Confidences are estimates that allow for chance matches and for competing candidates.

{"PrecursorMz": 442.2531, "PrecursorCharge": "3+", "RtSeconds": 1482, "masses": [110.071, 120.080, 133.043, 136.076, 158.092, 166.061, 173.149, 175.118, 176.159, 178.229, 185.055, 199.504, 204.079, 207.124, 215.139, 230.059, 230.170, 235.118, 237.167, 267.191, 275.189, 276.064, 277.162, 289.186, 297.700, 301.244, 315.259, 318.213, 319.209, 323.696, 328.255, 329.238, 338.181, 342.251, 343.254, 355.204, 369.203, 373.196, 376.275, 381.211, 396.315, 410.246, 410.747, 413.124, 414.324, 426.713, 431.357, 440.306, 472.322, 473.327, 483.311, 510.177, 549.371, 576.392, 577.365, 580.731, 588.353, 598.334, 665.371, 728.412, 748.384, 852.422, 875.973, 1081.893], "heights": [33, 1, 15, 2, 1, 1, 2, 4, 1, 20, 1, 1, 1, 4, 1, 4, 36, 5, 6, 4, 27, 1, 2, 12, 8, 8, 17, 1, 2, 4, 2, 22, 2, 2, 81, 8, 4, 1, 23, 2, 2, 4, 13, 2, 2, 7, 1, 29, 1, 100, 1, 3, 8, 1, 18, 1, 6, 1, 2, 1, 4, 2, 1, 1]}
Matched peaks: {"immonium H": 110.07, "immonium C(cam)": 133.04, "PH-CO internal": 207.12, "intact tag": 230.17, "PH internal": 235.12, "y2^2+": 237.17, "C(cam)D internal": 276.06, "b3^2+": 289.19, "a1": 315.26, "b1": 343.25, "b4^2+": 369.20, "y1": 376.28, "HC(cam)D internal": 413.12, "b5^2+": 426.71, "b2": 440.31, "y2": 473.33, "PHC(cam)D internal": 510.18, "a3": 549.37, "b3": 577.37, "y3": 588.35, "y4": 748.38, "b5": 852.42}
Rank 1: (tmt)-LPHC(cam)DPK(tmt)
Posterior probability: 99%
Competing matches: -
Mods: a TMT 6/10/11-plex tag on the N-terminus, carbamidomethylation on C4 and a TMT 6/10/11-plex tag on K7
Chemical formula: C53[13C]8H99N13[15N]2O15S
Precursor mass error: -0.0 ppm
Explained intensity: 71%
Backbone bonds with an ion: 6 of 6
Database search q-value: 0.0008
Protein match: Tight junction protein 1 (Tjp1, A0A8I6AFQ2)
Species: Rattus norvegicus
Neutral mass: 1323.737 Da
Order not shown by the fragments: none

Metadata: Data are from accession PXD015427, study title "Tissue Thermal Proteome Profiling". The sample derives from Rattus norvegicus. Digestion protease: trypsin. Instrument used: Q Exactive. Fragmentation used: HCD.